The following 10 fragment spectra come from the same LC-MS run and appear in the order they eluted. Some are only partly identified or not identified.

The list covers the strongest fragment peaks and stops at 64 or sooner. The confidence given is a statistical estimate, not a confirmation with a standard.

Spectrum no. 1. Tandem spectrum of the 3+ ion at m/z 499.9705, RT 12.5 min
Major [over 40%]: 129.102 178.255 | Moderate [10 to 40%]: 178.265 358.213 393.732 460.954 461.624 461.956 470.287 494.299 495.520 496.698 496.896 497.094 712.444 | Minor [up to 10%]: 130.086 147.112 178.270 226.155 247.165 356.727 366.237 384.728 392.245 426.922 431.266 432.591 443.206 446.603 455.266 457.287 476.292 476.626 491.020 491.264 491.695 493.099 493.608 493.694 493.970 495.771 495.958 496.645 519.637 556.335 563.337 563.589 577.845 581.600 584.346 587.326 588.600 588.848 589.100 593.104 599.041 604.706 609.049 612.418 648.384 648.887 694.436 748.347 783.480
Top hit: RKSTGGKAPRKQLA, probability 90%
Annotated peaks: y6 (712.444), y6^2 (356.727), y7 (783.480), y7^2 (392.245), b6 (587.326), b7^2 (358.213), b8^2 (393.732), b12^2 (648.384), y9-NH3^2 (476.292), b4-H2O (455.266), b8-H2O^2 (384.728), prec-H2O^3 (493.970), prec-NH3^3 (494.299), b12^2 13C (648.887)

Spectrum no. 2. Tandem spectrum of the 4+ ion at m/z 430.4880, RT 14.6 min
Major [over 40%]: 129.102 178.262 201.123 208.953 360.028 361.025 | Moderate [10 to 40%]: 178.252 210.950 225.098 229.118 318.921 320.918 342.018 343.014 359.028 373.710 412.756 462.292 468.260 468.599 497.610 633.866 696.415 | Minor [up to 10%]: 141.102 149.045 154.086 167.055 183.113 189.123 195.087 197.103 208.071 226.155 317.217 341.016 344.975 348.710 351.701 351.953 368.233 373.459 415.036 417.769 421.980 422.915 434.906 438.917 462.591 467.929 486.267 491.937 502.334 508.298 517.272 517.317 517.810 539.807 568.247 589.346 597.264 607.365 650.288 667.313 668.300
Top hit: DLSHGSAQVKGHGKKVA, probability 99%
Annotated peaks: y2 (189.123), y3 (317.217), y5 (502.334), y7 (696.415), y7^2 (348.710), y8^2 (412.756), y9^2 (462.292), y13^2 (633.866), y13^3 (422.915), y14^3 (468.599), y14^4 (351.701), y15^3 (497.610), y15^4 (373.459), b2 (229.118), b6 (597.264), b7 (668.300), y10-NH3^2 (517.810), b7-H2O (650.288), a2 (201.123), y14^4 13C (351.953), y15^4 13C (373.710)

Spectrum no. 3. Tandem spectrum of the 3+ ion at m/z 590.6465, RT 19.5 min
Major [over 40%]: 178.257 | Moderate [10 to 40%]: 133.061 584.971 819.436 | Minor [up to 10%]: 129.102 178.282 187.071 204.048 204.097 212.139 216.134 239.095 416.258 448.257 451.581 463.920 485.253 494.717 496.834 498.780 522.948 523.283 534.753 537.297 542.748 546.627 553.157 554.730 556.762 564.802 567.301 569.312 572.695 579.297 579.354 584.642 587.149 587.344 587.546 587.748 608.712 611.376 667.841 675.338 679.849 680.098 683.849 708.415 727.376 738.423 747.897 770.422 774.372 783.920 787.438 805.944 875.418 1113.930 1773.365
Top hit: M(ox)KKYLSKTGREDIAN, probability 99%
Annotated peaks: y1 (133.061), y2 (204.097), y7 (774.372), y8 (875.418), y12^2 (683.849), y13^2 (747.897), b4 (567.301), b7^2 (448.257), b8^2 (498.780), b12^2 (727.376), b13^2 (783.920), b14^2 (819.436), y2-NH3 (187.071), y12-NH3^2 (675.338), b2-CH4SO (212.139), prec-CH4SO^3 (569.312), prec-H2O^3 (584.642), prec-NH3^3 (584.971)

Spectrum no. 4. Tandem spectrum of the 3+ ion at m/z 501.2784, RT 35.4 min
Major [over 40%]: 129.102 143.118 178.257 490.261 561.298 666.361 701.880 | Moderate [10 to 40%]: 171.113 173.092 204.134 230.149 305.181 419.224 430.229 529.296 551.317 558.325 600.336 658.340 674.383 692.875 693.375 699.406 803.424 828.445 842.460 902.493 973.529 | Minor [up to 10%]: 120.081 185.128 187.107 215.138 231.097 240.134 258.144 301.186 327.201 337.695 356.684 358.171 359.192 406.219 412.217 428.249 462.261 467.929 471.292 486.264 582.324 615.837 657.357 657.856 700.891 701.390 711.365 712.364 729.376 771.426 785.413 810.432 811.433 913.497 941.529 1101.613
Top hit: VATEKAVELAANTKG, probability 99%
Annotated peaks: y2 (204.134), y3 (305.181), y4 (419.224), y5 (490.261), y6 (561.298), y7 (674.383), y7^2 (337.695), y8 (803.424), y9 (902.493), y10 (973.529), y11^2 (551.317), y12^2 (615.837), y13^2 (666.361), y14^2 (701.880), b2 (171.113), b5 (529.296), b6 (600.336), b7 (699.406), b8 (828.445), b9 (941.529), y2-NH3 (187.107), y7-NH3 (657.357), y8-H2O (785.413), y14-H2O^2 (692.875), b6-H2O (582.324), b8-H2O (810.432), b9-H2O^2 (462.261), a2 (143.118), AT internal (173.092), LA internal (185.128), TK internal (230.149), TE internal (231.097), EK-H2O internal (240.134), EK internal (258.144), AANT internal (358.171), TEK internal (359.192), EKAV internal (428.249), ATEK internal (430.229), y14-H2O^2 13C (693.375)

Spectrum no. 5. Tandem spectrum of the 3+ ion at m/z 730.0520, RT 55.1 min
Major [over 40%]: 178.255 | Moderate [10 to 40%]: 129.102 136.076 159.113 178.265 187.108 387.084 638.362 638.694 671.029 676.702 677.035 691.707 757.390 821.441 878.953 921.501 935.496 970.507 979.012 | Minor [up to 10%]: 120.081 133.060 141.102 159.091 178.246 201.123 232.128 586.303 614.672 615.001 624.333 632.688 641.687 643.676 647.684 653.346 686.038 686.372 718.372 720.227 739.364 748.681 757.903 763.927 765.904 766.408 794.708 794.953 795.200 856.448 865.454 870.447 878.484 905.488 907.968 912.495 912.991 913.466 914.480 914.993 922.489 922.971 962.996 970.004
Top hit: DPIVTRRYYYSVKDISVGG, probability 90%
Annotated peaks: y2 (133.060), y3 (232.128), y18^3 (691.707), b12^2 (757.390), b13^2 (821.441), b14^2 (878.953), b15^2 (935.496), b16^2 (979.012), b14-NH3^2 (870.447), b16-H2O^2 (970.004), imm(Y) (136.076), b16-H2O^2 13C (970.507)

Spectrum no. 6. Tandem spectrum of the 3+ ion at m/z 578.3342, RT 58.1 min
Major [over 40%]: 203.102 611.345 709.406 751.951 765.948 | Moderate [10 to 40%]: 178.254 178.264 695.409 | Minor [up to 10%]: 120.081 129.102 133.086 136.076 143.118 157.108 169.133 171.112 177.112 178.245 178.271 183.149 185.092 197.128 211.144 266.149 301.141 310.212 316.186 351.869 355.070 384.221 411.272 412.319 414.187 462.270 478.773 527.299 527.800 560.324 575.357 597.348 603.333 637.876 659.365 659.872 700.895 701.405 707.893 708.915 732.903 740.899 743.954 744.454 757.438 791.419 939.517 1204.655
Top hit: RQSPRAFIPPAPVLPS, probability 90%
Annotated peaks: y2 (203.102), y3 (316.186), b8^2 (478.773), b9^2 (527.299), b11^2 (611.345), b12^2 (659.872), b13^2 (709.406), b14^2 (765.948), y2-H2O (185.092), b8-NH3 (939.517), b11-NH3 (1204.655), b13-NH3^2 (700.895), b14-NH3^2 (757.438), PV-CO internal (169.133), IP-CO internal (183.149), PV internal (197.128), IP internal (211.144), PPA internal (266.149), PVL internal (310.212), PPAPV internal (462.270), PPAPVL internal (575.357), imm(F) (120.081), b9^2 13C (527.800)

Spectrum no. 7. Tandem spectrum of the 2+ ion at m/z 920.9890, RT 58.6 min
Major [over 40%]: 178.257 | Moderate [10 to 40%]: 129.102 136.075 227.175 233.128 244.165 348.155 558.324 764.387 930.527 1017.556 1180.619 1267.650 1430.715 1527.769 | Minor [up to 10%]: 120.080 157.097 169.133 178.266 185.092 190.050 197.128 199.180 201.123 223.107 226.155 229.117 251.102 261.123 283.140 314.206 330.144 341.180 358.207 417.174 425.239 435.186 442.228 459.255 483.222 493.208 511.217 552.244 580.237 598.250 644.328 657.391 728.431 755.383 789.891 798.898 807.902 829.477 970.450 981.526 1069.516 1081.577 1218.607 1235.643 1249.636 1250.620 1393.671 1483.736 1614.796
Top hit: LLSPYSYSTTAVVTNPK, probability 99%
Annotated peaks: y2 (244.165), y3 (358.207), y4 (459.255), y5 (558.324), y6 (657.391), y7 (728.431), y8 (829.477), y9 (930.527), y10 (1017.556), y11 (1180.619), y12 (1267.650), y13 (1430.715), y14 (1527.769), y14^2 (764.387), y15 (1614.796), y15^2 (807.902), b2 (227.175), b3 (314.206), y1-H2O (129.102), y2-H2O (226.155), y3-NH3 (341.180), y4-NH3 (442.228), y12-H2O (1249.636), y12-NH3 (1250.620), y14-H2O^2 (755.383), y15-H2O^2 (798.898), a2 (199.180), SP-CO internal (157.097), SP internal (185.092), LS internal (201.123), YS-CO internal (223.107), PY-CO internal (233.128), YS internal (251.102), PY internal (261.123), SPY-H2O internal (330.144), SPY internal (348.155), SPYS internal (435.186), PYSY internal (511.217), PYSYS internal (598.250), imm(Y) (136.075)

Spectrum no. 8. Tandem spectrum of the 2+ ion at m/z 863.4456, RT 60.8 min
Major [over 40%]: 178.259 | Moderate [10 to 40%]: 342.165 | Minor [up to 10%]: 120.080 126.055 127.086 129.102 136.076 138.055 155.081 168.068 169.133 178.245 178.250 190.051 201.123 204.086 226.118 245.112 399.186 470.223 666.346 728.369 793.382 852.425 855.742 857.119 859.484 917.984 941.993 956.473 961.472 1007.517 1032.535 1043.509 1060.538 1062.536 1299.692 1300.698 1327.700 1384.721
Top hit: VPDLAPGGPGAAGVPGAPPE, probability 55%
Annotated peaks: y2 (245.112), y3 (342.165), y5 (470.223), y7 (666.346), b13 (1060.538), b17 (1384.721), a2 (169.133)

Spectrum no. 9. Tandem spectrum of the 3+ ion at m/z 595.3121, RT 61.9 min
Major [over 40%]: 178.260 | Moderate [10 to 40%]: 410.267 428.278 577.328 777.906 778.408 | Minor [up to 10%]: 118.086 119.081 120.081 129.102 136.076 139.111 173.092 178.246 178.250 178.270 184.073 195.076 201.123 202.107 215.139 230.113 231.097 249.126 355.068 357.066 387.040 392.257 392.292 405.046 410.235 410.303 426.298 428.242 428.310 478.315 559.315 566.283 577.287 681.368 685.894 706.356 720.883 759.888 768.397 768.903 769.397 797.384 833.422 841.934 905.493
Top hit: TQNNFRLLFKGSEMV, probability 90%
Annotated peaks: y1 (118.086), y2 (249.126), y7 (797.384), y12^2 (720.883), y13^2 (777.906), y14^2 (841.934), b2 (230.113), b13^2 (768.397), y13-H2O^2 (768.903), y13-NH3^2 (769.397), y14-NH3^2 (833.422), b13-NH3^2 (759.888), imm(F) (120.081), y13^2 13C (778.408)

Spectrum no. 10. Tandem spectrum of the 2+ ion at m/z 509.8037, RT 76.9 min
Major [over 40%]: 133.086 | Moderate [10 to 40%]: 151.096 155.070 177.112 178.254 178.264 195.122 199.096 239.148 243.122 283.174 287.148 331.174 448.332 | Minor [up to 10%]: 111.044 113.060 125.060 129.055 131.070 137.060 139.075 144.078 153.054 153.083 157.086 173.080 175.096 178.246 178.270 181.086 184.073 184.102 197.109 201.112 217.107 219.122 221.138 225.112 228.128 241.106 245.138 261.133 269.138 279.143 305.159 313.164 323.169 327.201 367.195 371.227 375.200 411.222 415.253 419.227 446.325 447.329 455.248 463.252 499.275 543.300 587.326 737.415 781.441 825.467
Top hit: not identified

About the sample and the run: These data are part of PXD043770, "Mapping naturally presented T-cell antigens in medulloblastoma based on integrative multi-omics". Organism: Homo sapiens. Immunopeptidomics atlas of medulloblastoma: HLA class I and class II peptides were immunoprecipitated from tumors of patients and sequenced by LC-MS/MS to find tumor-associated antigens, compared against a benign immunopeptidome database and integrated with transcriptomic and epigenetic data. Each tumor gives HLA class I and, for some, class II eluates, often with repeated injections. Sample conditions: material: brain tumor tissue; clinical group: medulloblastoma; extract: HLA class II immunoprecipitation (Tü39 and L243). No protease digestion was performed before the peptides were measured. The fragmentation method was HCD, and the measurements were made on Orbitrap Fusion Lumos.